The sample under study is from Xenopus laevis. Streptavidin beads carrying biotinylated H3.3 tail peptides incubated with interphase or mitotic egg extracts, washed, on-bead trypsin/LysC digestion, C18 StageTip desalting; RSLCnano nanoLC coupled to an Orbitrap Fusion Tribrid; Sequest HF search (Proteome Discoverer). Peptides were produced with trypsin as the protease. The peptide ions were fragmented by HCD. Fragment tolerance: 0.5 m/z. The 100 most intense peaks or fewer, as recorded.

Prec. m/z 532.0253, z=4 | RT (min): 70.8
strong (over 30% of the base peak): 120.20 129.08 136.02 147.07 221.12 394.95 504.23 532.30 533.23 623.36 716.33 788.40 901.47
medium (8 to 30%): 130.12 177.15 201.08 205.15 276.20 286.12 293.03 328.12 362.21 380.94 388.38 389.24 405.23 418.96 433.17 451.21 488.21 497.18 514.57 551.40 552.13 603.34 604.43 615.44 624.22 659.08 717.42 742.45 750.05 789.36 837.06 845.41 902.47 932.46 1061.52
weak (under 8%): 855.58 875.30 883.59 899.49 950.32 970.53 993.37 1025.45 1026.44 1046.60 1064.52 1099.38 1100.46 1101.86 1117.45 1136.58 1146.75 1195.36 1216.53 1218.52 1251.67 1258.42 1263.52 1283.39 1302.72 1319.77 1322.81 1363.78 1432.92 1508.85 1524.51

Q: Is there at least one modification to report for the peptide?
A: Modifications to report: none.

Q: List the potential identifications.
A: {"HHISIAEIYESELVDIEK": 0.99}

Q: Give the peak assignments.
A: 129.08 -> y1-H2O, 136.02 -> imm Y, 147.07 -> y1, 276.20 -> y2, 389.24 -> y3, 394.95 -> b7(2+), 451.21 -> b8(2+), 504.23 -> y4, 603.34 -> y5, 604.43 -> y5 13C, 716.33 -> y6, 717.42 -> y6 13C, 788.40 -> b7, 789.36 -> b7 13C, 845.41 -> y7, 883.59 -> b8-H2O, 901.47 -> b8, 902.47 -> b8 13C, 932.46 -> y8, 1046.60 -> b9-H2O, 1061.52 -> y9, 1064.52 -> b9

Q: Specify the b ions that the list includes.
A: b7, b8 and b9.

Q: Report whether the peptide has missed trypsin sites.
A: None.

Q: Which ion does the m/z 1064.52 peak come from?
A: m/z 1064.52 is identified as b9, representing the first 9 residues (HHISIAEIY), charge 1+.